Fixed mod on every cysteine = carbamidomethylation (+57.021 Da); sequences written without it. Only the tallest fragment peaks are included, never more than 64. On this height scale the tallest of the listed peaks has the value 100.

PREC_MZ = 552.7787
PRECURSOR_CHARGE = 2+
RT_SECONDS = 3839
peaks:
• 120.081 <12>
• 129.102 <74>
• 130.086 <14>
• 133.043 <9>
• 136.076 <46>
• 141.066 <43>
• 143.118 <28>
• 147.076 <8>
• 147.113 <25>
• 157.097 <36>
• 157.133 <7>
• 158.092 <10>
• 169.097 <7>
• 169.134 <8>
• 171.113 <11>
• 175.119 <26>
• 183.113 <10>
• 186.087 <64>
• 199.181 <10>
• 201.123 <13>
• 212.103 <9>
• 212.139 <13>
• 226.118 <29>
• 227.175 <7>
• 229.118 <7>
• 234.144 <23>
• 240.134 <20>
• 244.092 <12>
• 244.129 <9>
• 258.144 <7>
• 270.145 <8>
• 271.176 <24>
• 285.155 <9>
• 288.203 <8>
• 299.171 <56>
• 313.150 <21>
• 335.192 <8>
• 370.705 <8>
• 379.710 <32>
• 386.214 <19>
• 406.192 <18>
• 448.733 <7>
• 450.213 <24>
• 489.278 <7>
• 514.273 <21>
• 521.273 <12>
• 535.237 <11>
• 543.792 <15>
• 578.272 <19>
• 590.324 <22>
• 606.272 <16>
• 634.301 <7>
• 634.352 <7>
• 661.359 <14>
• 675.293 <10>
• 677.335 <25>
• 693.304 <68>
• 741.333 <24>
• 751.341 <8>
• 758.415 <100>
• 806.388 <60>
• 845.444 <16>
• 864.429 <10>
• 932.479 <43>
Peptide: [+43.0058]-AAIISAEGDSK [strong]
Modifications: carbamylation on the N-terminus
Elemental formula: C45H77N13O19
Error: -2.7 ppm
Backbone bonds with an ion: 8 of 10
Source protein: Prohibitin 1 (PHB1, P35232)
Residues: 209-219
Taxon: Homo sapiens
Order not shown by the fragments: A1-A2, G8-D9
Assignments:
m/z 147.113: y1
m/z 234.144: y2
m/z 406.192: y4
m/z 535.237: y5
m/z 606.272: y6
m/z 693.304: y7
m/z 806.388: y8
m/z 186.087: b2
m/z 299.171: b3
m/z 129.102: y1-H2O
m/z 130.086: y1-NH3
m/z 675.293: y7-H2O
m/z 158.092: a2
m/z 271.176: a3

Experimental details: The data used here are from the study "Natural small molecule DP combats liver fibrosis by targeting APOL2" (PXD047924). The sample was obtained from Homo sapiens. Sample details: strain: LX-2; material: hepatic stellate cells (live-cell labeling); comparison: 20 µM DP-PT probe versus 20 µM DP-PT probe plus 100 µM DP. Protease used: trypsin. Run on Q Exactive, fragmented with HCD.